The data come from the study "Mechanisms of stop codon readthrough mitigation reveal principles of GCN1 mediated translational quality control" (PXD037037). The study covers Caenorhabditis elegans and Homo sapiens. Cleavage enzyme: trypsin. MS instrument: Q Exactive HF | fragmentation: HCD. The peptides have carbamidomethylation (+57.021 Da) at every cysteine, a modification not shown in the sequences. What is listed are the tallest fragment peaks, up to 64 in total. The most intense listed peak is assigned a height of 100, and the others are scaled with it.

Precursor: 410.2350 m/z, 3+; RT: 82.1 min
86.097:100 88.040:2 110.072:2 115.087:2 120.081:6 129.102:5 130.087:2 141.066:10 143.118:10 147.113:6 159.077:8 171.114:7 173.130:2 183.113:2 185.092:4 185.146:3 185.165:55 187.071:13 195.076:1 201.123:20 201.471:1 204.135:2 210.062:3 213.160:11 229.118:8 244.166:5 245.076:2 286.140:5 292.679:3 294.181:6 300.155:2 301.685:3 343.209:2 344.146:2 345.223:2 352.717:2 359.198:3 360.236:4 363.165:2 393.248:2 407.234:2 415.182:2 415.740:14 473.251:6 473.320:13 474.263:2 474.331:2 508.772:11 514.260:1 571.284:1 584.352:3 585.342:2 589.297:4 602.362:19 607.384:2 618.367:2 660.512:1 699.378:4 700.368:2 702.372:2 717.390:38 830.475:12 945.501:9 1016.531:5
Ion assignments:
- 147.113: y1+
- 204.135: y2+
- 360.236: y3+
- 473.320: y4+
- 602.362: y5+
- 301.685: y5++
- 717.390: y6+
- 359.198: y6++
- 830.475: y7+
- 415.740: y7++
- 945.501: y8+
- 473.251: y8++
- 1016.531: y9+
- 508.772: y9++
- 213.160: b2+
- 129.102: y1-H2O+
- 130.087: y1-NH3+
- 343.209: y3-NH3+
- 584.352: y5-H2O+
- 292.679: y5-H2O++
- 699.378: y6-H2O+
- 700.368: y6-NH3+
- 185.165: a2+
- 143.118: int(VA-CO)
- 159.077: int(AD-CO)
- 171.114: int(VA)
- 187.071: int(AD)
- 201.123: int(DL-CO)
- 229.118: int(DL)
- 245.076: int(DE)
- 286.140: int(VAD)
- 300.155: int(ADL)
- 344.146: int(DLD)
- 415.182: int(ADLD)
- 514.260: int(DELR)
- 86.097: Imm-L/I
- 88.040: Imm-D
Candidates:
  LVADLDELRGK [secure]
Mods: none | Elemental formula: C53H93N15O18 | Intensity explained: 84% | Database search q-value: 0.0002 | Protein match: Intermediate filament protein ifb-1 (ifb-1, Q19289) | Taxon: Caenorhabditis elegans | Precursor neutral mass: 1227.683 Da | Order not shown by the fragments: L1-V2